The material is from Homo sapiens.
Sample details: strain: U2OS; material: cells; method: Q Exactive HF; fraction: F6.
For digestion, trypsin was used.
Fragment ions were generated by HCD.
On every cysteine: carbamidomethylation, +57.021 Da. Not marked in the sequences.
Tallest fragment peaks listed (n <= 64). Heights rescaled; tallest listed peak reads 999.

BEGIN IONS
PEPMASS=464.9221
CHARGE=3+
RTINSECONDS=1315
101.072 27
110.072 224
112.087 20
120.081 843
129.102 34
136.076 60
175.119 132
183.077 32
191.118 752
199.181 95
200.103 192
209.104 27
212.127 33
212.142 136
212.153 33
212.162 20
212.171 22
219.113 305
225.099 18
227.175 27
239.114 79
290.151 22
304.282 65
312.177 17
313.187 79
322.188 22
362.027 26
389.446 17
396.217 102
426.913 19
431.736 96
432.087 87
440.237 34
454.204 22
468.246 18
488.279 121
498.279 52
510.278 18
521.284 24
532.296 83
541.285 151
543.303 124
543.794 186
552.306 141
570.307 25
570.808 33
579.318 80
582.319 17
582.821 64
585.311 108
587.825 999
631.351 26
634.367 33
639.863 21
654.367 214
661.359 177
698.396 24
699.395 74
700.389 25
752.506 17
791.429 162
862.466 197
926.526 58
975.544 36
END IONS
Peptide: AFAQIAHLTQHR
Probability correct: 0.99
Monoisotopic mass: 1391.7422 Da | Explained intensity: 78% | Protein: Zinc finger protein 835 (ZNF835, Q9Y2P0) | Position in protein: 286-297 | Organism: Homo sapiens | Order taken from the database: none
Interpreted peaks:
101.072 → imm Q
110.072 → imm H
112.087 → imm R-NH3
120.081 → imm F
175.119 → y1+
191.118 → a2+
200.103 → internal AQ
209.104 → internal AH
219.113 → b2+
290.151 → b3+
312.177 → y2+
313.187 → internal AQI
322.188 → internal IAH
396.217 → y6++
431.736 → y7++
440.237 → y3+
488.279 → y8++
541.285 → y4+
543.303 → y9-H2O++
543.794 → y9-NH3++
552.306 → y9++
579.318 → y10-NH3++
587.825 → y10++
654.367 → y5+
661.359 → y11++
791.429 → y6+
862.466 → y7+
975.544 → y8+